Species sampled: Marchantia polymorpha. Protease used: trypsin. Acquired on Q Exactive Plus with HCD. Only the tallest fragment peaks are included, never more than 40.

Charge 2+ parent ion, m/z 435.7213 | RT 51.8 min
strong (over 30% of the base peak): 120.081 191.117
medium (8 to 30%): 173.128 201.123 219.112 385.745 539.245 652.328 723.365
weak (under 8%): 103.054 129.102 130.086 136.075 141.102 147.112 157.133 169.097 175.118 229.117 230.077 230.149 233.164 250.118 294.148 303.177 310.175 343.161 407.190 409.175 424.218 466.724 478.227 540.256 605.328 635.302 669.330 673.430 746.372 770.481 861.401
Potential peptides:
- FALDNYK, very strong
PTMs: none
Chemical formula: C41H59N9O12
Backbone bonds with an ion: 6 of 6
Source protein: Probable voltage-gated potassium channel subunit beta (AXG93_4102s1030, A0A176VXZ8)
Location: 232-238
Taxon: Marchantia polymorpha
Measured neutral mass: 869.428 Da
Peak identities:
- 120.081: imm(F)
- 191.117: a2
- 652.328: y5
- 723.365: y6
- 201.123: LD-CO internal
- 219.112: b2
- 539.245: y4
- 424.218: y3
- 310.175: y2
- 147.112: y1
- 129.102: y1-H2O
- 343.161: LDN internal
- 229.117: LD internal
- 130.086: y1-NH3
- 407.190: y3-NH3
- 230.077: DN internal
- 136.075: imm(Y)
- 635.302: y5-NH3